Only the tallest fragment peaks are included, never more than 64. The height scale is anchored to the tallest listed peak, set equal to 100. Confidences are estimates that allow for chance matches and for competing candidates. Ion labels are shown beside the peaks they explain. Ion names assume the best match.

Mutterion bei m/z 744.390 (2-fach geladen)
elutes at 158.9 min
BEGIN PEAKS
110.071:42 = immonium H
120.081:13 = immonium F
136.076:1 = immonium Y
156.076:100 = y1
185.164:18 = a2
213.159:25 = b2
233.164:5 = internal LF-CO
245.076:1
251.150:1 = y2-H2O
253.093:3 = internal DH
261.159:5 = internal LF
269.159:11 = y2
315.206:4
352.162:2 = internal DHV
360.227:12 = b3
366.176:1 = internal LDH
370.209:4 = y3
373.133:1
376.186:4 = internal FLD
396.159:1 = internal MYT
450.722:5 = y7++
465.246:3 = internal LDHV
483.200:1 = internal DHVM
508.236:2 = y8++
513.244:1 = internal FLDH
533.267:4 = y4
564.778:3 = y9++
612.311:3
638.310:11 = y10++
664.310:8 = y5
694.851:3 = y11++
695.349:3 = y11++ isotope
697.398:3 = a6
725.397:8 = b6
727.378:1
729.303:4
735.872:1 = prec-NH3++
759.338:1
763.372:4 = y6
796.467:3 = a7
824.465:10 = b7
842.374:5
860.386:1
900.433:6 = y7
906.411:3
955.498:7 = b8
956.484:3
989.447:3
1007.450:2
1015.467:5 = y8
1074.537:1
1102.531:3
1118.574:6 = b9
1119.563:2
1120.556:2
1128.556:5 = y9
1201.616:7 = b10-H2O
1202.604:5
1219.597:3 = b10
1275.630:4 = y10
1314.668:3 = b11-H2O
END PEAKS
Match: VLFLDHVMYTIH
Assignment confidence: confident, 99%
Alternative assignments: none close
Formula: C71H106N16O17S
Share of listed intensity explained: 89%
Measured neutral mass: 1486.765 Da
Order not fixed by the main ion series: none

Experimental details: The sample was sourced from Homo sapiens. Sample conditions: strain: K562; treatment: none (nuclear proteome); extract: nuclear extract, FASP digest; method: label-free, SAX fractionation; fraction: SAX pH 5. Fragmentation was carried out by HCD.